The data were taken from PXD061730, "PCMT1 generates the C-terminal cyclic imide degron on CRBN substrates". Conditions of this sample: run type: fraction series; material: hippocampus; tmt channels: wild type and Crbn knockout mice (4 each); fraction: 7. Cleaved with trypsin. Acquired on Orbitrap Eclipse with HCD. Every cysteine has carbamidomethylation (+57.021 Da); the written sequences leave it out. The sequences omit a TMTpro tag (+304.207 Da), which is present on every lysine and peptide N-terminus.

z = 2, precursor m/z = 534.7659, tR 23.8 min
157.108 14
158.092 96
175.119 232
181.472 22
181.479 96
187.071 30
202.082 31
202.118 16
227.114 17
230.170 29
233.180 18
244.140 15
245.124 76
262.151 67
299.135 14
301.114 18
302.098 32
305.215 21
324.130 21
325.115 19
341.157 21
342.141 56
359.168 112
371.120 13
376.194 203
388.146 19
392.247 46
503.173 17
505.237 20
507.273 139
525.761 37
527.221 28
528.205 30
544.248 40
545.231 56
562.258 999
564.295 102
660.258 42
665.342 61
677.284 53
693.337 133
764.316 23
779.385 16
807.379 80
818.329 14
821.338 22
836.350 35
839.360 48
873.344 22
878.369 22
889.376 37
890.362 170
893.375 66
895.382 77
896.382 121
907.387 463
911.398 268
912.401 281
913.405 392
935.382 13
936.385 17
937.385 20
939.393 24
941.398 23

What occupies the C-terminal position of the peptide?
R, that is, arginine.

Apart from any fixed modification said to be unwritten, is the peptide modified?
None to report.

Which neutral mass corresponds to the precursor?
1067.517 Da, which is the difference m/z − 1.00728 multiplied by 2.

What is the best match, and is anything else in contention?
SDGENSR 99%

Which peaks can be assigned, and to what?
y5 (562.258); y1 (175.119); y3 (376.194); b2 (507.273); b4 (693.337); y3-NH3 (359.168); b3 (564.295); y1-NH3 (158.092); b5 (807.379); y2-NH3 (245.124); y2 (262.151); a4 (665.342); y5-NH3 (545.231); y6 (677.284); b1 (392.247); y6-NH3 (660.258); y5-H2O (544.248); p-H2O²⁺ (525.761); int. DGE (302.098); int. NS (202.082); int. GE (187.071); whole tag (305.215); y4 (505.237); int. GENS (388.146); int. GEN (301.114); a5 (779.385); y2-H2O (244.140); y1-H2O (157.108)